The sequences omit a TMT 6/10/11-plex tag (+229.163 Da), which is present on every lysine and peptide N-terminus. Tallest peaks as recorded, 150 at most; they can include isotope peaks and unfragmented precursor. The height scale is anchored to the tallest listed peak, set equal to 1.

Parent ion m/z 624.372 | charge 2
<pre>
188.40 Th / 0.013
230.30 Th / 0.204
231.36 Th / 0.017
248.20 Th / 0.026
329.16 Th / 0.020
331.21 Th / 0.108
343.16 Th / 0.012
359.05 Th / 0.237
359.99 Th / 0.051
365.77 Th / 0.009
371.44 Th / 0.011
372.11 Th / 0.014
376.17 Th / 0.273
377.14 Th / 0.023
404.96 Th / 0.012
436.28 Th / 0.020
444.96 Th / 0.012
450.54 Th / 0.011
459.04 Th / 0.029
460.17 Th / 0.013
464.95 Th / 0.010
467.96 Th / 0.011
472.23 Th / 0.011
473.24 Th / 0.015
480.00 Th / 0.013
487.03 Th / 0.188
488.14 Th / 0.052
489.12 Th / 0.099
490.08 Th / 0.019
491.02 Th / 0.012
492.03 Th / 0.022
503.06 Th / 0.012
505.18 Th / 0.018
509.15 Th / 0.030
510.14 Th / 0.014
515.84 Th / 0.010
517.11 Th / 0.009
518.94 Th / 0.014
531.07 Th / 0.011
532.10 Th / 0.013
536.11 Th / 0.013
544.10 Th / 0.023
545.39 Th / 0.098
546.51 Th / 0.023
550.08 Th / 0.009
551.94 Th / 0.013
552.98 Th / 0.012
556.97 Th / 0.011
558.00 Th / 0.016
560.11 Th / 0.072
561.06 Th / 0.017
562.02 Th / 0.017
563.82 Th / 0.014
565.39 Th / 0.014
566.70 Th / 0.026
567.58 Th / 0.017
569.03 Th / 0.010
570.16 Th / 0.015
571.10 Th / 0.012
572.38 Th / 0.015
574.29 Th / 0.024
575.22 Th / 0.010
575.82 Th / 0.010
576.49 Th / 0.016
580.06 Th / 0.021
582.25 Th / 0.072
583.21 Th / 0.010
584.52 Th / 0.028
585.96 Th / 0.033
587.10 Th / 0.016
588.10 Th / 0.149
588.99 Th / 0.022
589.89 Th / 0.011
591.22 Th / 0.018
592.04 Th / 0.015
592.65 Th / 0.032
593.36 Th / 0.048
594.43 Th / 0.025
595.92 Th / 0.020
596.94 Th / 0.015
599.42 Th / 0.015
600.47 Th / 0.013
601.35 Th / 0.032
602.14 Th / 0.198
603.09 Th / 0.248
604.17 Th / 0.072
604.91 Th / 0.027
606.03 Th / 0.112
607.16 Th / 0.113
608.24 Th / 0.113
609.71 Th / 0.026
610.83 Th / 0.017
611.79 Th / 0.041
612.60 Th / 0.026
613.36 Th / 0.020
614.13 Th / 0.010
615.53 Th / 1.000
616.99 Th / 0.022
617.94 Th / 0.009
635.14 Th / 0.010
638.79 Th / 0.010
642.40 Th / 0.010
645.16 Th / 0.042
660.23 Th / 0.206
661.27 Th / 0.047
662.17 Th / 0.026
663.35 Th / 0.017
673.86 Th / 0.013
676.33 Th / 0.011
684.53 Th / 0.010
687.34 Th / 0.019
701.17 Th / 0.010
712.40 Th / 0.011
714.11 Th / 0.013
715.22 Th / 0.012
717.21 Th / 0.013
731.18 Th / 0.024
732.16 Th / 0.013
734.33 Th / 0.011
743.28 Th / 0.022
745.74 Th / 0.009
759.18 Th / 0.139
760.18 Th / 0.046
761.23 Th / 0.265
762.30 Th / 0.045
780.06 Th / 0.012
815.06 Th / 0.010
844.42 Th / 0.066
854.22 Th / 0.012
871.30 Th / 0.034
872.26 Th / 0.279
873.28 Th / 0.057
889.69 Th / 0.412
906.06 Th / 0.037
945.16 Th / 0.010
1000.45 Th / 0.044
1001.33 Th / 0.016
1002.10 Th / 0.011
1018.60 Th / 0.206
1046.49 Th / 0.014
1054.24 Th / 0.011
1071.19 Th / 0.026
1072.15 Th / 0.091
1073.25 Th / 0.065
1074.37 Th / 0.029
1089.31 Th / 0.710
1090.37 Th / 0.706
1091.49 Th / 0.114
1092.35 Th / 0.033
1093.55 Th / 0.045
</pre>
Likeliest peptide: EQTGNLK, probability 95%
Mods: only the fixed ones
Theoretical neutral mass: 1246.7287 Da
Cleavages seen: 6 of 6
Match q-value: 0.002
Protein match: ATP-dependent RNA helicase DDX24 (DDX24, Q9GZR7)
Species: Homo sapiens
Precursor neutral mass: 1246.729 Da
Order taken from the database: none
Labelled peaks: 615.53 -> parent-H2O++, 872.26 -> b6+, 376.17 -> y1+, 761.23 -> y5+, 603.09 -> y3+, 359.05 -> b1+, 660.23 -> y4+, 487.03 -> b2+, 588.10 -> b3+, 759.18 -> b5+, 489.12 -> y2+, 604.17 -> y3+ 13C, 560.11 -> a3+, 873.28 -> b6+ 13C, 488.14 -> b2+ 13C, 359.99 -> b1+ 13C, 661.27 -> y4+ 13C, 760.18 -> b5+ 13C, 762.30 -> y5+ 13C, 645.16 -> b4+, 871.30 -> y6-H2O+, 459.04 -> a2+, 731.18 -> a5+, 377.14 -> y1+ 13C, 743.28 -> y5-H2O+, 588.99 -> b3+ 13C, 490.08 -> y2+ 13C

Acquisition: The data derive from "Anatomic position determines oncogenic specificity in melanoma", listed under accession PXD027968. In terms of species, the sample is from Homo sapiens. Experimental condition: strain: WM3918; material: melanoma cells; genotype: CRKL overexpression; extract: anti-V5 immunoprecipitation; multiplexed groups: V5-tagged CRKL bait (6 replicates) and untagged CRKL control (5 replicates). Enzyme used for proteolysis: trypsin. The instrument in this experiment was Orbitrap Fusion Lumos; ions were fragmented by CID. MS2 resolution: low (0.5 m/z tolerance).